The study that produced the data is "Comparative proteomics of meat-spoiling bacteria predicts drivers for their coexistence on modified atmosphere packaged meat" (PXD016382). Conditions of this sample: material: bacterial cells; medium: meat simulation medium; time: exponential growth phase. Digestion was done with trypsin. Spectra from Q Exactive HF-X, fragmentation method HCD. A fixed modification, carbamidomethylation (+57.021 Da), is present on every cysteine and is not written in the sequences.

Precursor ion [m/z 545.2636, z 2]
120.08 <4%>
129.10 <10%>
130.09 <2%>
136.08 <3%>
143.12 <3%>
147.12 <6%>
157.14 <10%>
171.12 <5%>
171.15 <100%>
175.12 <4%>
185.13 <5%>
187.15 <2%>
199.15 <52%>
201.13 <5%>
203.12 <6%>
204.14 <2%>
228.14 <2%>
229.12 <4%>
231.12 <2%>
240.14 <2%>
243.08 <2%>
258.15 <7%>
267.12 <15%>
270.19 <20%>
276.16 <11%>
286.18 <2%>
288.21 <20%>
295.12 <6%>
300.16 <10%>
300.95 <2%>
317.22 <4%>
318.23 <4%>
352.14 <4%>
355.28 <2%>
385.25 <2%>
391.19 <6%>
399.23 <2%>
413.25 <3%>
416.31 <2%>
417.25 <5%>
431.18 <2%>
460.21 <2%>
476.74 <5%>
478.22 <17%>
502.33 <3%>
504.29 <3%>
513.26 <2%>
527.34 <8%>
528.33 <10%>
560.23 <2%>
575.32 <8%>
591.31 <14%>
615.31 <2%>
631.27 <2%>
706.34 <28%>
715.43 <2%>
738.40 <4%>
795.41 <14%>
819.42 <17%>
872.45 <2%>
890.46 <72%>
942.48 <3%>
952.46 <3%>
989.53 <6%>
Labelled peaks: 175.12 [y1 +R]; 288.21 [y2 +L]; 504.29 [y4 +TD]; 575.32 [y5 +A]; 795.41 [y7 +GY]; 942.48 [y8 +F]; 295.12 [b2 +M[+15.9949]F]; 352.14 [b3 +G]; 231.12 [b2-CH4SO]; 267.12 [a2]; 513.26 [precursor-CH4SO^2]; 120.08 [imm F]; 136.08 [imm Y]
Assignment: M[+15.9949]FGYATDLR (0.90)
Modified residues: oxidation on M1; Calculated monoisotopic mass: 1088.4961 Da; Precursor mass error: +15.2 ppm; Share of listed intensity explained: 15%; Bonds covered: 7 of 8; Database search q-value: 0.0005; Protein match: Elongation factor G (fusA, A0A1D2JVD7); Organism: Brochothrix thermosphacta; Cleavage: one end was not made by the enzyme; Stretches of unproven order: T6-D7